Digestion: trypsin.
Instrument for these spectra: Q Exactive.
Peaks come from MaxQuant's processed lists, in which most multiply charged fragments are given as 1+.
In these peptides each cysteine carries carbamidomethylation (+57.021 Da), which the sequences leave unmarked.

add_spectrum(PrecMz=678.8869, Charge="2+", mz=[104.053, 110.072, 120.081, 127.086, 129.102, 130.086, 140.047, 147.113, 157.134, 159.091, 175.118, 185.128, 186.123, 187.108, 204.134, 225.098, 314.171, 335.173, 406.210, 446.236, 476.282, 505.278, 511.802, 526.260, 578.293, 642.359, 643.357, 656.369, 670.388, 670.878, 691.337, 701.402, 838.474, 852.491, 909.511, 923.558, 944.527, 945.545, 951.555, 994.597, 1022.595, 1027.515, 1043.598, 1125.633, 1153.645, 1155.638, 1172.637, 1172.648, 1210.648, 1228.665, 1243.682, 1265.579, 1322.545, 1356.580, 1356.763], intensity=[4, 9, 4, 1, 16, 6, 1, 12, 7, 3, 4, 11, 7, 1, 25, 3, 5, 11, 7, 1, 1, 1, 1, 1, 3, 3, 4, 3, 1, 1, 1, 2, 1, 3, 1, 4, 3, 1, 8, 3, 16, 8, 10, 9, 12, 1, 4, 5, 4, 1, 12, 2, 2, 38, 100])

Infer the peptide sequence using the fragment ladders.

The precursor appears at m/z 678.8869 with charge 2+; its neutral mass is 1355.759 Da.

y-ion ladder, read starting at the C-terminus, from H2O plus a proton (19.018):
y1 147.113: +128.095 = K
y2 204.134: +57.021 = G
y3 335.173: +131.039 = M
y4 406.210: +71.037 = A
y5 505.278: +99.068 = V
y7 701.402: +196.124 = perhaps P + V (order unknown)
y9 944.527: +243.125 = perhaps D + K, or R + S (order unknown)
y10 1043.598: +99.071 = V
y11 1172.648: +129.050 = E
y12 1243.682: +71.034 = A
Mass difference, last y ion to MH+: 113.08 = L/I

b ladder, starting at 1.007 for a proton, read from the N-terminus:
b2 185.128: +184.121 = perhaps A + L/I (order unknown)
b3 314.171: +129.043 = E
b 656.369: +342.198 = perhaps R + W (order unknown)
b 852.491: +196.122 = perhaps P + V (order unknown)
b 951.555: +99.064 = V
b 1022.595: +71.040 = A
b 1153.645: +131.050 = M
b 1210.648: +57.003 = G
Spacing between the final b ion and MH+ minus water: 128.11 = K

Putting the steps together: LAEV<gap 243.125><gap 196.122>VAMGK. This is not a full sequence. Read L as L or I.

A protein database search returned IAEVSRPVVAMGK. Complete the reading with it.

Gap 243.125 -> SR (243.133)
Gap 196.122 -> PV (196.121)
Its calculated mass is 1355.760 Da, and the precursor gives 1355.759.

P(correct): 99%
Fragment assignments: 104.05 immonium M, 129.10 y1-H2O, 130.09 y1-NH3, 147.11 y1, 157.13 a2, 185.13 b2, 186.12 y2-H2O, 187.11 y2-NH3, 204.13 y2, 314.17 b3, 335.17 y3, 406.21 y4, 476.28 b9++, 505.28 y5, 511.80 b10++, 656.37 b6, 701.40 y7, 852.49 b8, 923.56 a9, 944.53 y9, 951.56 b9, 994.60 a10, 1022.60 b10, 1043.60 y10, 1153.65 b11, 1172.65 y11, 1210.65 b12, 1243.68 y12, 1356.76 precursor